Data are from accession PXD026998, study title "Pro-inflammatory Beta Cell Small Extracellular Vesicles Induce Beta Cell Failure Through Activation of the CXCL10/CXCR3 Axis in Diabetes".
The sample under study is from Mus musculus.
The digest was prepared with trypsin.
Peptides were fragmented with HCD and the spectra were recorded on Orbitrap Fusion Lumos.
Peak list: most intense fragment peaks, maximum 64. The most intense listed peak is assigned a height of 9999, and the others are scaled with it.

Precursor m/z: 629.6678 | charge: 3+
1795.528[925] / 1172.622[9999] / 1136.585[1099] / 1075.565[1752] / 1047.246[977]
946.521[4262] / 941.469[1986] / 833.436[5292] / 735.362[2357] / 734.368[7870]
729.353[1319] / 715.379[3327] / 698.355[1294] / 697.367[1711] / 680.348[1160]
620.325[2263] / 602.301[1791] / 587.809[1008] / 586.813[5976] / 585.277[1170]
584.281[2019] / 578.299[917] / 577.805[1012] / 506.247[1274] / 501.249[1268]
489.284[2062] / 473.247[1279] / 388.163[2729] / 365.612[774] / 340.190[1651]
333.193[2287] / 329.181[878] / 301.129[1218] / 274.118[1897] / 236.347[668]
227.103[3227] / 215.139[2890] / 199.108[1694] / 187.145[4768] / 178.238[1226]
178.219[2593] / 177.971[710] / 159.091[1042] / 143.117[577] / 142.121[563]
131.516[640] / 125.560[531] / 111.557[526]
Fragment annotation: y2 at 333.193; y4 at 489.284; y5 at 620.325; y6 at 734.368; y7 at 833.436; y8 at 946.521; y9 at 1075.565; y10 at 1172.622; y10 2+ at 586.813; b2 at 215.139; b5 at 602.301; b6 at 715.379; b8 at 941.469; y10-H2O 2+ at 577.805; y10-NH3 2+ at 578.299; b5-H2O at 584.281; b6-H2O at 697.367; b6-NH3 at 698.355; a2 at 187.145; int. PE-CO at 199.108; int. PE at 227.103; int. SW at 274.118; int. WN at 301.129; int. IPE at 340.190; int. SWN at 388.163; int. LSWN at 501.249; imm(W) at 159.091
Best hit: TLSWNIPELVNMGVWK
Estimated probability: 99%
Alternative assignments: none
Modifications: none
Molecular formula: C88H135N21O23S
Mass error: +2.9 ppm
Backbone bonds with an ion: 10 of 15
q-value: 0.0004
From protein: Complement C3 (C3, Q2UVX4)
Location: 189-204
Organism: Bos taurus
Precursor neutral mass: 1885.982 Da
Specificity: one end was not made by the enzyme